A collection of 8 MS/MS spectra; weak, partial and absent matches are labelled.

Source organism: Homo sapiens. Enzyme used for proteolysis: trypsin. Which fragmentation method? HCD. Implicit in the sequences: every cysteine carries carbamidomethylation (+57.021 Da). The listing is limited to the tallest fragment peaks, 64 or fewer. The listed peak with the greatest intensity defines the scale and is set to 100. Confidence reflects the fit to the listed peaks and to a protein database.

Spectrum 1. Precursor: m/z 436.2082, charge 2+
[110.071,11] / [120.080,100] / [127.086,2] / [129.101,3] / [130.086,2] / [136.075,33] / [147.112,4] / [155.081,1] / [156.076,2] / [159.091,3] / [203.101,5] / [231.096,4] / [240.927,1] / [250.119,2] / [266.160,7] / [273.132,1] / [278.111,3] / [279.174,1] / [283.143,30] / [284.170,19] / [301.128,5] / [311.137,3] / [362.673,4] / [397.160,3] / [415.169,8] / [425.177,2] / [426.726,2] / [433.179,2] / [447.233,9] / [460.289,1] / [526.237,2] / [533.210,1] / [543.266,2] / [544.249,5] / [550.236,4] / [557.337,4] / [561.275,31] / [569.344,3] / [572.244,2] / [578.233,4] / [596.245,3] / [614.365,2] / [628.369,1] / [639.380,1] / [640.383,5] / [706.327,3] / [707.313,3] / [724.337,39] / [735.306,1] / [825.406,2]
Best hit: FYNYHK 98%
Species: Homo sapiens; Measured neutral mass: 870.402 Da; Residues the ladder does not order: none
Peak labels: 147.112 is y1, 284.170 is y2, 447.233 is y3, 561.275 is y4, 724.337 is y5, 362.673 is y5^2+, 311.137 is b2, 425.177 is b3, 129.101 is y1-H2O, 130.086 is y1-NH3, 266.160 is y2-H2O, 543.266 is y4-H2O, 544.249 is y4-NH3, 707.313 is y5-NH3, 283.143 is a2, 250.119 is int. YN-CO, 273.132 is int. YH-CO, 278.111 is int. YN, 301.128 is int. YH, 415.169 is int. NYH, 578.233 is int. YNYH, 110.071 is imm(H), 120.080 is imm(F), 136.075 is imm(Y)

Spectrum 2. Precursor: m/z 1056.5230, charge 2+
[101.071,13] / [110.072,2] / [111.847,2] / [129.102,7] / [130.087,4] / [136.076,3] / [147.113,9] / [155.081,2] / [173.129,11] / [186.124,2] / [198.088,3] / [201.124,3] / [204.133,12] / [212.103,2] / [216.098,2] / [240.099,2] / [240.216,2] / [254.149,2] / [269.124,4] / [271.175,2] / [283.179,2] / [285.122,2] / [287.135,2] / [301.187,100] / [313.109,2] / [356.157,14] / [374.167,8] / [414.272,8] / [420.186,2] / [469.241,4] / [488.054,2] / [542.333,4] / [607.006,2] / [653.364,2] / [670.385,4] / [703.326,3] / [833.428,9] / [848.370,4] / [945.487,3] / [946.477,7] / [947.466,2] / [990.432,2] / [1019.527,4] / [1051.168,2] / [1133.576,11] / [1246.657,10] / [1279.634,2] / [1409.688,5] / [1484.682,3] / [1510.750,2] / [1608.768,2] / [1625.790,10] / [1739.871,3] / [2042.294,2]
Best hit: EDVVFLYLIEM(+15.99)DSQLPGK 90%
Species: Homo sapiens; Measured neutral mass: 2111.031 Da; Residues the ladder does not order: E1-L6, L8-S13
Peak labels: 147.113 is y1, 204.133 is y2, 301.187 is y3, 414.272 is y4, 542.333 is y5, 1246.657 is y11, 1409.688 is y12, 129.102 is y1-H2O, 130.087 is y1-NH3, 186.124 is y2-H2O, 283.179 is y3-H2O, 155.081 is int. PG, 198.088 is int. SQ-H2O, 216.098 is int. SQ, 101.071 is imm(Q), 136.076 is imm(Y)

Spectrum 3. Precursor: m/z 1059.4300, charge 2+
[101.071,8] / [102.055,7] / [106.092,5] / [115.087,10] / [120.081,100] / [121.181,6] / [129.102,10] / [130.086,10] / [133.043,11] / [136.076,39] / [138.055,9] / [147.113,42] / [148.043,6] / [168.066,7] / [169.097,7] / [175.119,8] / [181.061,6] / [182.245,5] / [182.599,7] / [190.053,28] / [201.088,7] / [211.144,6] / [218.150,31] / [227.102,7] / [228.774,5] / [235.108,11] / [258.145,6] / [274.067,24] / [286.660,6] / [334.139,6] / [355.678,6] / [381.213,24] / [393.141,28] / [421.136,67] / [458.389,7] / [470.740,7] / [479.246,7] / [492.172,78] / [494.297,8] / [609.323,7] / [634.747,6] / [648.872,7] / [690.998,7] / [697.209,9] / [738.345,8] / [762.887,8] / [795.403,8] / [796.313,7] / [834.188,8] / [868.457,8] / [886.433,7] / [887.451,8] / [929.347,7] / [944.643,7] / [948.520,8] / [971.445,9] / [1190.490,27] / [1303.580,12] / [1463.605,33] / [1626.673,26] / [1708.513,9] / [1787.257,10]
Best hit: (+43.01)-DDFAYCLNCFCDLYAK 99%
Species: Homo sapiens; Measured neutral mass: 2116.845 Da; Residues the ladder does not order: D1-D2, N8-C11
Peak labels: 147.113 is y1, 218.150 is y2, 381.213 is y3, 494.297 is y4, 609.323 is y5, 1190.490 is y9, 1303.580 is y10, 1463.605 is y11, 1626.673 is y12, 274.067 is b2, 421.136 is b3, 492.172 is b4, 129.102 is y1-H2O, 130.086 is y1-NH3, 393.141 is a3, 235.108 is int. AY, 334.139 is int. DFA, 120.081 is imm(F), 133.043 is imm(C(cam)), 136.076 is imm(Y)

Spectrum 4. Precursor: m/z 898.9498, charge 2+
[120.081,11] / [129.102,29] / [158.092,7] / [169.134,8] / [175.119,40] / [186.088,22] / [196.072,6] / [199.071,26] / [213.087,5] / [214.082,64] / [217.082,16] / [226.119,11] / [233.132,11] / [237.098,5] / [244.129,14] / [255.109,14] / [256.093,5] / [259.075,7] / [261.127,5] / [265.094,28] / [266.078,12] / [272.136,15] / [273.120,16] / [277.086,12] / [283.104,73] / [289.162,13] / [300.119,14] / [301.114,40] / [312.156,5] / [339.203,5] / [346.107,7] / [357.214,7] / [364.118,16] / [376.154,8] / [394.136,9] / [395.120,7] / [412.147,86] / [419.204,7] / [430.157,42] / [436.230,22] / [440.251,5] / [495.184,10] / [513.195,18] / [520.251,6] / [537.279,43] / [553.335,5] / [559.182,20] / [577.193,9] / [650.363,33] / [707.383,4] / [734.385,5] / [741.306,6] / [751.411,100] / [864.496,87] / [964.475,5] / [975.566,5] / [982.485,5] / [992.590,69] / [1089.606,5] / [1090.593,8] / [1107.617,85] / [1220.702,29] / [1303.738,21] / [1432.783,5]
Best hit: (+43.01)-N(+0.98)ASEMIDKLTLTFNR 98%
Species: Homo sapiens; Measured neutral mass: 1795.885 Da; Residues the ladder does not order: N1-M5
Peak labels: 175.119 is y1, 289.162 is y2, 436.230 is y3, 537.279 is y4, 650.363 is y5, 751.411 is y6, 864.496 is y7, 992.590 is y8, 1107.617 is y9, 1220.702 is y10, 577.193 is b5, 158.092 is y1-NH3, 272.136 is y2-NH3, 419.204 is y3-NH3, 520.251 is y4-NH3, 734.385 is y6-NH3, 975.566 is y8-NH3, 1089.606 is y9-H2O, 1090.593 is y9-NH3, 559.182 is b5-H2O, 199.071 is int. SE-H2O, 217.082 is int. SE, 244.129 is int. DK, 357.214 is int. IDK, 120.081 is imm(F)

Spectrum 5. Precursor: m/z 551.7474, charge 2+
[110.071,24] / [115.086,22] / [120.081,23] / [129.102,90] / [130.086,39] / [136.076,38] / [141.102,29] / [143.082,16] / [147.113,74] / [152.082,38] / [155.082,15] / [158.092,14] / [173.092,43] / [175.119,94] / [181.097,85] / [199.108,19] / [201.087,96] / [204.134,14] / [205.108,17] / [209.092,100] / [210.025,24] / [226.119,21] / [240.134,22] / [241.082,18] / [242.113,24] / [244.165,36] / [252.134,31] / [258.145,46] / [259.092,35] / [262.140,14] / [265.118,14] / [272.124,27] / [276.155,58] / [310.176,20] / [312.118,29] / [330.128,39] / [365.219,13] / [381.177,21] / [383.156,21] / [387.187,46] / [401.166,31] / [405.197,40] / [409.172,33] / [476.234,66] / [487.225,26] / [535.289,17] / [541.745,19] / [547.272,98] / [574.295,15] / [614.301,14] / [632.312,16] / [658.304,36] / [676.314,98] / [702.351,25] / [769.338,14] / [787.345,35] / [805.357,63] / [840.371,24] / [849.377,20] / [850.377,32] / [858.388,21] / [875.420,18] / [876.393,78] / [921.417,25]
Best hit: EPAEEAAEEK 99%
Species: Homo sapiens; Measured neutral mass: 1101.480 Da; Residues the ladder does not order: none
Peak labels: 147.113 is y1, 276.155 is y2, 405.197 is y3, 476.234 is y4, 547.272 is y5, 676.314 is y6, 805.357 is y7, 876.393 is y8, 487.225 is y9^2+, 129.102 is y1-H2O, 130.086 is y1-NH3, 258.145 is y2-H2O, 387.187 is y3-H2O, 658.304 is y6-H2O, 787.345 is y7-H2O, 858.388 is y8-H2O, 209.092 is b2-H2O, 409.172 is b4-H2O, 199.108 is a2, 115.086 is int. AA-CO, 143.082 is int. AA, 173.092 is int. AE-CO, 201.087 is int. AE, 241.082 is int. EE-H2O, 259.092 is int. EE, 272.124 is int. EAA, 312.118 is int. AEE-H2O, 330.128 is int. AEE, 401.166 is int. AEEA

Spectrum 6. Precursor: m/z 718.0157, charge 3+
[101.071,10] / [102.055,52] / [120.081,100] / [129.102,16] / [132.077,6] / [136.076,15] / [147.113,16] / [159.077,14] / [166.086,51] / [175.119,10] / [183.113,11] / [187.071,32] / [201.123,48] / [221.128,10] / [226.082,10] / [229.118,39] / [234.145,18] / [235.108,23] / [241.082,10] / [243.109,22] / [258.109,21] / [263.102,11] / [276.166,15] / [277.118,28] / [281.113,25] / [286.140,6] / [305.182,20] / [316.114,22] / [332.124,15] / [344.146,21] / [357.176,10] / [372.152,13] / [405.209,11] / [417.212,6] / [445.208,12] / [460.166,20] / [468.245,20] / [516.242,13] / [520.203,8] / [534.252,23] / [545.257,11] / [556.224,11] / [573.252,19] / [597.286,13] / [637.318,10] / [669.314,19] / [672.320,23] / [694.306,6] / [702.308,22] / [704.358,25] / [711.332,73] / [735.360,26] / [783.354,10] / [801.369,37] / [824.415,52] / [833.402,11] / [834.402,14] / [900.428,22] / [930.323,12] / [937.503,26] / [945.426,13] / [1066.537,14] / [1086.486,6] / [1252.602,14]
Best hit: N(+0.98)SEQIVEVGEELINEYASK 70% or NSEQ(+0.98)IVEVGEELINEYASK 30%
The doubt is over which residue is modified.
Species: Homo sapiens; Measured neutral mass: 2151.025 Da
Peak labels (first sequence): 147.113 is y1, 234.145 is y2, 305.182 is y3, 468.245 is y4, 597.286 is y5, 711.332 is y6, 824.415 is y7, 937.503 is y8, 1066.537 is y9, 1252.602 is y11, 460.166 is b4, 573.252 is b5, 672.320 is b6, 801.369 is b7, 900.428 is b8, 1086.486 is b10, 129.102 is y1-H2O, 694.306 is y6-NH3, 556.224 is b5-NH3, 783.354 is b7-H2O, 545.257 is a5, 286.140 is int. EVG, 316.114 is int. GEE, 357.176 is int. INE, 101.071 is imm(Q), 102.055 is imm(E), 136.076 is imm(Y)

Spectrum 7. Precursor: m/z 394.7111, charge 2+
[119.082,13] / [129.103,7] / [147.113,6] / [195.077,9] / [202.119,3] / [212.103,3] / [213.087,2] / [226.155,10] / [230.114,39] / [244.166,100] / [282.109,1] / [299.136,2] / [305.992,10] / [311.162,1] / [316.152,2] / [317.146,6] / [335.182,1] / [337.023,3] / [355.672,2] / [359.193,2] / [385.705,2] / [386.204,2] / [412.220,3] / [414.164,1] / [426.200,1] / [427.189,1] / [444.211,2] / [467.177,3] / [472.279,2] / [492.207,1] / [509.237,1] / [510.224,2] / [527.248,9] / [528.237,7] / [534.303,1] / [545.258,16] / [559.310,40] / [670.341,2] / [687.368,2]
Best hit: TQSIDPK 99%
Species: Homo sapiens; Measured neutral mass: 787.408 Da; Residues the ladder does not order: none
Peak labels: 147.113 is y1, 244.166 is y2, 359.193 is y3, 472.279 is y4, 559.310 is y5, 687.368 is y6, 230.114 is b2, 317.146 is b3, 545.258 is b5, 129.103 is y1-H2O, 226.155 is y2-H2O, 670.341 is y6-NH3, 335.182 is y6-H2O^2+, 212.103 is b2-H2O, 213.087 is b2-NH3, 299.136 is b3-H2O, 412.220 is b4-H2O, 527.248 is b5-H2O, 528.237 is b5-NH3, 202.119 is a2, 385.705 is precursor-H2O^2+, 316.152 is int. SID, 444.211 is int. QSID

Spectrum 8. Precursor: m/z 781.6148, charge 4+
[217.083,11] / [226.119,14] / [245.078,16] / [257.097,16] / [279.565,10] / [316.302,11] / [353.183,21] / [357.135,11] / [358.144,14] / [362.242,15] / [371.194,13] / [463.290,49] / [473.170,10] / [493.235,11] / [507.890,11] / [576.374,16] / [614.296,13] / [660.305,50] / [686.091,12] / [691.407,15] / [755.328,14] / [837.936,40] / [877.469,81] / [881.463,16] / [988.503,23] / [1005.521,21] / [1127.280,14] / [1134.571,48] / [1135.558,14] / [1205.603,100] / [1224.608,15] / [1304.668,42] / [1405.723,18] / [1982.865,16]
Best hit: (+42.01)-MTTDEGAKNNEESPTATVAEQGEDITSKK 90%
Species: Homo sapiens; Measured neutral mass: 3122.430 Da; Residues the ladder does not order: M1-E12, P14-A16, G22-E23, S27-K29
Peak labels: 362.242 is y3, 463.290 is y4, 576.374 is y5, 691.407 is y6, 877.469 is y8, 1005.521 is y9, 1134.571 is y10, 1205.603 is y11, 1304.668 is y12, 1405.723 is y13, 837.936 is y16^2+, 881.463 is y17^2+, 988.503 is y9-NH3, 257.097 is b2-H2O, 358.144 is b3-H2O, 473.170 is b4-H2O, 217.083 is int. TD, 245.078 is int. DE, 371.194 is int. PTAT